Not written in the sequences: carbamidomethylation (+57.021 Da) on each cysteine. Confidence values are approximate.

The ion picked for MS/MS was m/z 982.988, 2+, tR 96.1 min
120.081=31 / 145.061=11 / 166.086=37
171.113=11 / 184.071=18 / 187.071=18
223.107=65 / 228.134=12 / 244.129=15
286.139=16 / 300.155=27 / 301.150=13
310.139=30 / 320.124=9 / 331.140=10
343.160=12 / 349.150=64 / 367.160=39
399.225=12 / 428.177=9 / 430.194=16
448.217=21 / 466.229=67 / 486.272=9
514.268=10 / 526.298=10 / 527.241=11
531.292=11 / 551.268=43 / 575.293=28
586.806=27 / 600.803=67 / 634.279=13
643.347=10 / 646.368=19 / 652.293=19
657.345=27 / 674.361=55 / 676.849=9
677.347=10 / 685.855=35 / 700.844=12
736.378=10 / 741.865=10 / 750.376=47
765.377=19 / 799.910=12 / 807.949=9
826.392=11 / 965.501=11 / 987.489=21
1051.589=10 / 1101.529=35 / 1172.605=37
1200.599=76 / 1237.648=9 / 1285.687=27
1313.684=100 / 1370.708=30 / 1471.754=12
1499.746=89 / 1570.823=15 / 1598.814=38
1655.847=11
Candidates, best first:
- FDGVRVPSENVLGEVGSGF (prob. 99%)
PTMs: none
Calculated mass: 1963.9640 Da
Matched intensity: 88%
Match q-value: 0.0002
From protein: Very long-chain specific acyl-CoA dehydrogenase, mitochondrial (ACADVL, P49748)
Precursor neutral mass: 1963.961 Da
Annotation: imm. F (120.081), int. GS (145.061), y1+ (166.086), int. LG (171.113), int. GE (187.071), y2+ (223.107), int. VGS (244.129), int. GEV (286.139), int. LGE (300.155), int. VGSG (301.150), y3+ (310.139), b3+ (320.124), int. ENV (343.160), y4-H2O+ (349.150), y4+ (367.160), int. VLGE (399.225), int. PSEN (428.177), int. SENV (430.194), y5-H2O+ (448.217), y5+ (466.229), b10++ (551.268), b5+ (575.293), b11++ (600.803), y7-H2O+ (634.279), a6+ (646.368), y7+ (652.293), b12++ (657.345), b6+ (674.361), b13-H2O++ (676.849), b13-NH3++ (677.347), b13++ (685.855), b14-NH3++ (741.865), b14++ (750.376), y8+ (765.377), b15++ (799.910), b9+ (987.489), b10+ (1101.529), a11+ (1172.605), b11+ (1200.599), a12+ (1285.687), b12+ (1313.684), b13+ (1370.708), a14+ (1471.754), b14+ (1499.746), a15+ (1570.823), b15+ (1598.814), b16+ (1655.847)

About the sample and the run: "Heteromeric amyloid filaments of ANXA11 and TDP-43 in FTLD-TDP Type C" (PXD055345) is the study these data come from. The material is from Homo sapiens. Conditions of this sample: material: prefrontal cortex, sarkosyl-insoluble filament extract; clinical group: FTLD-TDP type C; extract: sarkosyl-insoluble, chymotrypsin digest; fraction: 4. Proteins were cut into peptides with chymotrypsin. MS/MS on Q Exactive Plus, fragmentation by HCD.